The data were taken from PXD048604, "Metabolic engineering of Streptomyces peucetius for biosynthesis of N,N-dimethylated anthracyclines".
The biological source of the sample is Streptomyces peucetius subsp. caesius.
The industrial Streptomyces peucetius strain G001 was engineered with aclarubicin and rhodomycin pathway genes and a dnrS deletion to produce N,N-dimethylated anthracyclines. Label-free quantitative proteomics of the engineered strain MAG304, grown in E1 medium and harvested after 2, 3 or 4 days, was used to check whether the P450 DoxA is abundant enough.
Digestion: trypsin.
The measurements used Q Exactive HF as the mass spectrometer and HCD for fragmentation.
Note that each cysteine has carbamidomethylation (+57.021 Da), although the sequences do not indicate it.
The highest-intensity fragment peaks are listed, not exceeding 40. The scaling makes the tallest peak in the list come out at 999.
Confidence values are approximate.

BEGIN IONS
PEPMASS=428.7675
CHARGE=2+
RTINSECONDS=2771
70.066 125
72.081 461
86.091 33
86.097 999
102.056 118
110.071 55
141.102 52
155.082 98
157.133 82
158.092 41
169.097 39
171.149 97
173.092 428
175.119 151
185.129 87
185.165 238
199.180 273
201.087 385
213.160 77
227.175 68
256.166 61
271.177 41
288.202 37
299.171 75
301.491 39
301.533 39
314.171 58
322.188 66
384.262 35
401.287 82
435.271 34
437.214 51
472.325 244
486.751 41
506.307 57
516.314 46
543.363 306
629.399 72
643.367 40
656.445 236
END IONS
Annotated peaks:
86.097  imm. L/I
102.056  imm. E
157.133  internal-LA-CO
158.092  y1-NH3+
173.092  a2+
175.119  y1+
185.129  internal-LA
199.180  internal-LL-CO
201.087  b2+
227.175  internal-LL
256.166  internal-LAA
271.177  y2-NH3+
288.202  y2+
314.171  b3+
384.262  y3-NH3+
401.287  y3+
472.325  y4+
543.363  y5+
656.445  y6+
Plausible peptides:
  AELAALLR [good]
Modified residues: none
Chemical formula: C38H69N11O11
Precursor error: +3.1 ppm
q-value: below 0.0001
Source protein: MarR family transcriptional regulator (OGH68_14505, A0ABY6I9B6)
Position in protein: 147-154
Species: Streptomyces peucetius
Measured neutral mass: 855.520 Da
Order not shown by the fragments: A1-E2